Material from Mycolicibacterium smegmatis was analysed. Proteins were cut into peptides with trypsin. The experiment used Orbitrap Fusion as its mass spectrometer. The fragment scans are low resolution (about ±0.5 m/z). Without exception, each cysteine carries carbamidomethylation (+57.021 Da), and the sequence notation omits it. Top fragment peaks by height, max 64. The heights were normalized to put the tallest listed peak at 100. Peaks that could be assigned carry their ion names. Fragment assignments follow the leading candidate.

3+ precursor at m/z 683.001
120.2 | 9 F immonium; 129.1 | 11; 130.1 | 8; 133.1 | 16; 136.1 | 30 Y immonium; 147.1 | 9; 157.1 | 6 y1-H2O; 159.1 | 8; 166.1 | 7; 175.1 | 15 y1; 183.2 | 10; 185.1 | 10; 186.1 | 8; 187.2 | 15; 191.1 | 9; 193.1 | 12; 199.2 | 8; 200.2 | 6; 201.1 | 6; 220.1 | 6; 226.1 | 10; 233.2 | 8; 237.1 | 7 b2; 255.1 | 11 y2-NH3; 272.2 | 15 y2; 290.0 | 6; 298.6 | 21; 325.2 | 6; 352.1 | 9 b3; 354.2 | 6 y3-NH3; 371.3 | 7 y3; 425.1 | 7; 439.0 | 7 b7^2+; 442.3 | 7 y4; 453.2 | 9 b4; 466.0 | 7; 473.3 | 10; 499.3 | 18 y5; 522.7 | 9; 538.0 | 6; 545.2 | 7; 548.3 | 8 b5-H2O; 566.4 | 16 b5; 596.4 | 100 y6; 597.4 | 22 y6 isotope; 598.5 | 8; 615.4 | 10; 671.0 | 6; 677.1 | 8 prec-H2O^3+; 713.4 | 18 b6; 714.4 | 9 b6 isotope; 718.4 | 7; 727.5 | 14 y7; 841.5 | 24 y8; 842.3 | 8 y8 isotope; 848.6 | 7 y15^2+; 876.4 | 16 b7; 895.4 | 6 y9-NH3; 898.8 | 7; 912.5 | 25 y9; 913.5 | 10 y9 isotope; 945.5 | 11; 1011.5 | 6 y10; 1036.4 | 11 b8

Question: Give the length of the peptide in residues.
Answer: 18 residues in total.

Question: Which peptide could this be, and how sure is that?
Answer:
- VHDTIFYCVANMPGAVPR | 99%

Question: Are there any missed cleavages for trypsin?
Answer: There are none.

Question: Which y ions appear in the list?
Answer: y1, y2, y3, y4, y5, y6, y7, y8, y9, y10 and y15.

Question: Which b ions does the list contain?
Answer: b2, b3, b4, b5, b6, b7 and b8.

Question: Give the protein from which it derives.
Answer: Alanine dehydrogenase (ald, A0QVQ8), residues 290 to 307.